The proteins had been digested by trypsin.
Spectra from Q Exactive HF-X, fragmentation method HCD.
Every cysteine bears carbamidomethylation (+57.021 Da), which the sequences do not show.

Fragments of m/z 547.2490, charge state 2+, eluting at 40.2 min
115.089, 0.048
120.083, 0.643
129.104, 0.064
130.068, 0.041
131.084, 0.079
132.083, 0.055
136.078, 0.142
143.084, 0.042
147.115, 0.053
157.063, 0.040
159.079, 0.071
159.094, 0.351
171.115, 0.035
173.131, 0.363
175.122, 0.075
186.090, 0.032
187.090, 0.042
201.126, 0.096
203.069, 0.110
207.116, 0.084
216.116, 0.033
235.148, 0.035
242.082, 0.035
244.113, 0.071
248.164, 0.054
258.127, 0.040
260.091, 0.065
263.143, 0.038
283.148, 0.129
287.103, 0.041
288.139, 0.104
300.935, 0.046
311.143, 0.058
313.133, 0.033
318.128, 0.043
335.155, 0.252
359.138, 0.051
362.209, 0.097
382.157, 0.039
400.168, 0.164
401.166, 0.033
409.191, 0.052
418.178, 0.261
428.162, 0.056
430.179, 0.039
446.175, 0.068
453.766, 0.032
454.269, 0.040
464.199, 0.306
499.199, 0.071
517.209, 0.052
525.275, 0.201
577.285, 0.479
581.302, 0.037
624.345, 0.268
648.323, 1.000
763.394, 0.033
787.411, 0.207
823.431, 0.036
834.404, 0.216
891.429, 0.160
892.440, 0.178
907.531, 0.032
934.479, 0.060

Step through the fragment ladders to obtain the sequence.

The 2+ precursor at m/z 547.2490 corresponds to a neutral mass of 1092.483 Da.

y ions, from the C-terminus, starting at water plus a proton (19.018):
y1 175.122: +156.104 = R
y2 335.155: +160.033 = C(+57.02)
y3 464.199: +129.044 = E
y4 577.285: +113.086 = L/I
y5 648.323: +71.038 = A
y6 834.404: +186.081 = W
y7 891.429: +57.025 = G
Intact peptide (MH+) less the final y ion: 202.06 = perhaps A + M, or D + S (order unknown)

Reading from the N-terminal end, the b series starts at a proton (1.007):
b2 203.069: +202.062 = perhaps A + M, or D + S (order unknown)
b3 260.091: +57.022 = G
b4 446.175: +186.084 = W
b5 517.209: +71.034 = A

Result: (202.062 Da)GWALECR, incomplete where a mass is shown. L = Leu or Ile.

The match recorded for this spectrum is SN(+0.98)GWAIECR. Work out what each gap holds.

SN(+0.98) weighs 202.059, for the gap of 202.062.
The peptide's calculated mass is 1092.466 Da.

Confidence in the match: confident, 98%
Labelled peaks: 159.094 imm(W) | 175.122 y(1) | 203.069 b(2) | 216.116 int(GW-CO) | 242.082 b(3)-H2O | 244.113 int(GW) | 258.127 int(WA) | 260.091 b(3) | 318.128 y(2)-NH3 | 335.155 y(2) | 359.138 int(N(+0.98)GW) | 409.191 y(6)-NH3++ | 418.178 a(4) | 428.162 b(4)-H2O | 430.179 int(N(+0.98)GWA) | 446.175 b(4) | 464.199 y(3) | 499.199 b(5)-H2O | 517.209 b(5) | 577.285 y(4) | 648.323 y(5) | 834.404 y(6) | 891.429 y(7) | 892.440 y(7) isotope